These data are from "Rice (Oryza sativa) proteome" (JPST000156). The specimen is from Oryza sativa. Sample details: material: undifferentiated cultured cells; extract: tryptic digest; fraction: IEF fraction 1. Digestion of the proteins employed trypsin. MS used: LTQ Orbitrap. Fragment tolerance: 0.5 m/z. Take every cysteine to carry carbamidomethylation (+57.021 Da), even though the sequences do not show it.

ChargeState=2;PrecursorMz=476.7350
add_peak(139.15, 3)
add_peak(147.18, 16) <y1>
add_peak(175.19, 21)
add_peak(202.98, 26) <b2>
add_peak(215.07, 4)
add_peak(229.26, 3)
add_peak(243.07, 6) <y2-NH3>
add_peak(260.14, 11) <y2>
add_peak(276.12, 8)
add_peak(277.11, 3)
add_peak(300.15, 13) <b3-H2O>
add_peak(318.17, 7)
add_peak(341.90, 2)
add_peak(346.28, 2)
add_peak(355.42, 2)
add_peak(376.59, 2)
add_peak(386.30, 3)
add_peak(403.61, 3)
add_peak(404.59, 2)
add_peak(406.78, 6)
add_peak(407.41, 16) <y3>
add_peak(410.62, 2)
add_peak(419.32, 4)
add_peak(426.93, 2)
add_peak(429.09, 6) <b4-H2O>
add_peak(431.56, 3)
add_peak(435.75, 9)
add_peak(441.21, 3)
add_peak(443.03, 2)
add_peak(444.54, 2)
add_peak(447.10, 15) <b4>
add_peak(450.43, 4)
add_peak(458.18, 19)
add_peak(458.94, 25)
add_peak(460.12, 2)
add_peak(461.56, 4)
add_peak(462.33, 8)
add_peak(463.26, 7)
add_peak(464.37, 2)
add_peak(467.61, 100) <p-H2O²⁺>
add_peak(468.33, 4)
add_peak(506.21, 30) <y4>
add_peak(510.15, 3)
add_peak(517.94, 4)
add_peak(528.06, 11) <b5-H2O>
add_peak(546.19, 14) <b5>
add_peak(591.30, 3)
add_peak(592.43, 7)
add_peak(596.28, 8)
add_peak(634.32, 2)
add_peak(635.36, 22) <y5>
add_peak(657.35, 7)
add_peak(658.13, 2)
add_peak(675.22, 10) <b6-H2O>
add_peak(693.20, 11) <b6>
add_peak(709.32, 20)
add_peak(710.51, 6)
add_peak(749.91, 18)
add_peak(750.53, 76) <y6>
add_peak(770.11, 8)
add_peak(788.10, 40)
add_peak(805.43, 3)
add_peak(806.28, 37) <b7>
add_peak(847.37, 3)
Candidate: DSDEVFIK
Confidence: 99%
Mods: none | Chemical formula: C42H65N9O16 | Theoretical neutral mass: 951.4549 Da | Precursor error: +0.5 ppm | Explained intensity: 58% | Species: Oryza sativa | Observed mass: 951.455 Da | Stretches of unproven order: D1-S2